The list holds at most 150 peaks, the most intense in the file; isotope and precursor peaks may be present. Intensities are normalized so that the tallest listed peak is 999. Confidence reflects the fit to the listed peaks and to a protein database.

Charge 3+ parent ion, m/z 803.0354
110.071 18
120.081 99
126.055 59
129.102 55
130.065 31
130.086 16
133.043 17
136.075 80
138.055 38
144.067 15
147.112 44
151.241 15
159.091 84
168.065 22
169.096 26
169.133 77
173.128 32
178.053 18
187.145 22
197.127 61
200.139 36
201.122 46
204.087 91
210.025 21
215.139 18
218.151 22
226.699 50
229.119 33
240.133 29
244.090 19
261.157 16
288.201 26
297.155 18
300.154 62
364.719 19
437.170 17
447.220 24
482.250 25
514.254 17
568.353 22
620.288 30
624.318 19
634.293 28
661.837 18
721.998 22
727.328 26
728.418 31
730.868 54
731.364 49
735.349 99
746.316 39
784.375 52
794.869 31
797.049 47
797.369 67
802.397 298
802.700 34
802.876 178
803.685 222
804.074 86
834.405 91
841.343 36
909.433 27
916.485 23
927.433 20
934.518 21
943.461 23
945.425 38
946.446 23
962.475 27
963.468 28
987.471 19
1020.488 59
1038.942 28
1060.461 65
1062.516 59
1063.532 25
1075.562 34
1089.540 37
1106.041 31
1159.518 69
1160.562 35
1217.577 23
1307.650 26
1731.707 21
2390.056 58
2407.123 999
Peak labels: 110.071 H immonium | 129.102 y1-H2O | 130.086 y1-NH3 | 147.112 y1 | 200.139 y2-H2O | 201.122 y2-NH3 | 218.151 y2 | 244.090 b3 | 364.719 y8^2+ | 727.328 y15^2+ | 728.418 y8 | 746.316 b14^2+ | 797.369 precursor-NH3^3+ | 841.343 b8 | 916.485 y10 | 1038.942 b21^2+ | 1160.562 y12 | 1217.577 y13
Peptide call: GADDTMHILVDGEDMGPAATGIAK + a sodium ion in place of a proton (+21.982 Da) (site open) (prob. 40%)
Measured neutral mass: 2406.084 Da

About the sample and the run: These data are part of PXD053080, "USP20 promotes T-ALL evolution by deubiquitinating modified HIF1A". The sample was prepared from Homo sapiens. Conditions of this sample: material: cell lysate immunoprecipitate; genotype: USP20-Flag overexpression; treatment: anti-Flag (USP20-Flag) pull-down. Proteins were digested with trypsin. The measurements were made on Orbitrap Exploris 480. Charge deconvolution was applied to those fragments whose charge was readable.